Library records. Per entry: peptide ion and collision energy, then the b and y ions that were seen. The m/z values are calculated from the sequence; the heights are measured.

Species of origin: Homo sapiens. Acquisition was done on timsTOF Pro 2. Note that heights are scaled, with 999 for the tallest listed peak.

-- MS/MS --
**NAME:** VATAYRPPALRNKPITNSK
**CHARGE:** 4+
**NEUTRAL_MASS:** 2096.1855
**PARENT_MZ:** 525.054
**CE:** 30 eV
Peak m/z	int	label
234.145	999	y2
348.188	412	y3
449.235	587	y4
464.256	61	b9²⁺
520.798	607	b10²⁺
659.372	904	y6
669.896	837	y12²⁺
718.423	844	y13²⁺
719.917	432	b13²⁺
759.415	425	b7
768.444	466	b14²⁺
787.467	574	y7
796.473	452	y14²⁺
913.523	878	y16²⁺

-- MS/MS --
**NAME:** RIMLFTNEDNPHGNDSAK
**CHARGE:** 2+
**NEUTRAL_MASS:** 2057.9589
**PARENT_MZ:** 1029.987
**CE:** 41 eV
Peak m/z	int	label
591.273	921	y6
661.385	999	b5
825.385	721	y8
876.476	217	b7
939.428	747	y9
1005.519	417	b8
1234.589	487	b10

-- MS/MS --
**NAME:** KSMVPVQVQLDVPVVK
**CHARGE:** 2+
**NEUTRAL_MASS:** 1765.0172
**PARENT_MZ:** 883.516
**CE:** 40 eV
Peak m/z	int	label
442.302	999	y4
446.243	897	b4
541.371	721	y5
642.364	574	b6
769.482	842	y7
770.423	462	b7
869.491	629	b8
897.540	389	y8
996.609	666	y9
997.550	500	b9
1124.667	906	y10
1320.789	185	y12
1324.729	740	b12
1619.919	518	b15

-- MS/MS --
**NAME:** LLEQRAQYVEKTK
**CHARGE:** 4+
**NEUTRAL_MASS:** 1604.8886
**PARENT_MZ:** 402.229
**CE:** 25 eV
Peak m/z	int	label
248.160	765	y2
376.255	727	y3
484.277	816	b4
505.298	632	y4
551.306	341	b9²⁺
604.366	455	y5
625.846	702	y10²⁺
690.367	999	y11²⁺
767.430	190	y6
839.473	329	b7

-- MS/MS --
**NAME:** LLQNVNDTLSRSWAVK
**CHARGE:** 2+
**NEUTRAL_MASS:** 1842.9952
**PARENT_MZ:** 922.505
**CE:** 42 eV
Peak m/z	int	label
246.181	953	y2
568.345	215	b5
797.415	361	b7
898.463	999	b8
1254.680	492	b11
1276.664	215	y11
1527.791	415	b13
1697.897	69	b15

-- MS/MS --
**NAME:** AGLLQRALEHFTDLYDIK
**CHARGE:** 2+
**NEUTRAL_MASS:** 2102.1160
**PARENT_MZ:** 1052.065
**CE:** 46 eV
Peak m/z	int	label
651.371	578	y5
710.431	999	b7
823.515	504	b8
867.446	578	y7
952.557	412	b9
1089.616	211	b10
1236.685	614	b11
1452.759	724	b13

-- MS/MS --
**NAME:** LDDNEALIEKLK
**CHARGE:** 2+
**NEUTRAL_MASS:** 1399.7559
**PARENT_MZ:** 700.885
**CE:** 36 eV
Peak m/z	int	label
229.118	647	b2
344.145	636	b3
388.292	558	y3
517.334	999	y4
587.231	419	b5
630.419	396	y5
658.268	524	b6
743.503	530	y6
771.352	558	b7
814.540	798	y7
884.436	820	b8
943.582	251	y8
1013.479	714	b9
1057.625	368	y9
1141.573	424	b10
1172.652	262	y10
1254.658	140	b11
1287.679	262	y11